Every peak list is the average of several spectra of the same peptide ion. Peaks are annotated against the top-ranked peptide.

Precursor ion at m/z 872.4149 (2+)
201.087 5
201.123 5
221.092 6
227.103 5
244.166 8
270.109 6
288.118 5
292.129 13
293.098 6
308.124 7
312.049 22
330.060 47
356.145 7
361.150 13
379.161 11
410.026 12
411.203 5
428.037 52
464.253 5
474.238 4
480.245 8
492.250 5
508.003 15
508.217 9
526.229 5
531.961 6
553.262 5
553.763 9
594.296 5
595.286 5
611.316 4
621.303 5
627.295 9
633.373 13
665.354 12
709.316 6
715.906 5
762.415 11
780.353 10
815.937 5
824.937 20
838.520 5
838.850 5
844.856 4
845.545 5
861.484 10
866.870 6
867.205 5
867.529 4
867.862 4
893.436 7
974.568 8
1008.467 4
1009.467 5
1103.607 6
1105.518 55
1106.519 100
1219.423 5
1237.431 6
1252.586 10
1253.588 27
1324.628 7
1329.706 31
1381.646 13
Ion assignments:
m/z 480.245: y4
m/z 709.316: y6 +ND
m/z 780.353: y7 +A
m/z 893.436: y8 +I
m/z 1008.467: y9 +D
m/z 1105.518: y10 +P
m/z 553.262: y10++
m/z 1252.586: y11 +F
m/z 201.123: b2 +LS
m/z 492.250: b5 +YGA
m/z 474.238: b5-H2O
m/z 621.303: b6-H2O
m/z 464.253: a5
m/z 1009.467: y9 13C
Proposed peptide: LSYGAFPDIANDFGEK
Match confidence: 0.99
Chemical formula: C80H114N18O26
Explained intensity: 18%
Cleavages seen: 8 of 15
Protein match: Hydrogenase-1 large chain (hyaB, P0ACD8)
Protein positions: 302-317
Order not fixed by the main ion series: L1-S2, Y3-A5, N11-D12, F13-K16

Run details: In terms of species, the sample is from Escherichia coli. The data were collected using HCD fragmentation.